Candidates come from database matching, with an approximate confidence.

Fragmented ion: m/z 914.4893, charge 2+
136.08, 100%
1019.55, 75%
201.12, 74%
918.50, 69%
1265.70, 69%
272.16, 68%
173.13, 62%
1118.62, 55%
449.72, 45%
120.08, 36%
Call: SLAYQFVTPLTSMTIR, 90%
Mods: none; Chemical formula: C83H134N20O24S; Theoretical neutral mass: 1826.9601 Da; Explained intensity: 93%; Bonds covered: 6 of 15; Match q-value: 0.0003; Measured neutral mass: 1826.964 Da; Specificity: one end was not made by the enzyme
Marked peaks: imm. F (120.08) | imm. Y (136.08) | a2 (173.13) | b2 (201.12) | b3 (272.16) | y8 (918.50) | y9 (1019.55) | y10 (1118.62) | y11 (1265.70)

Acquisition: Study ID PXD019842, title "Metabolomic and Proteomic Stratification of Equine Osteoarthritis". Biological source: Equus caballus. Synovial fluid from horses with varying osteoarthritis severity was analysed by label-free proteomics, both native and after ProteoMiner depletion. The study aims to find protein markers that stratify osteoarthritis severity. Conditions of this sample: material: synovial fluid; extract: ProteoMiner depleted. Digestion of the proteins employed trypsin. Instrument | Q Exactive.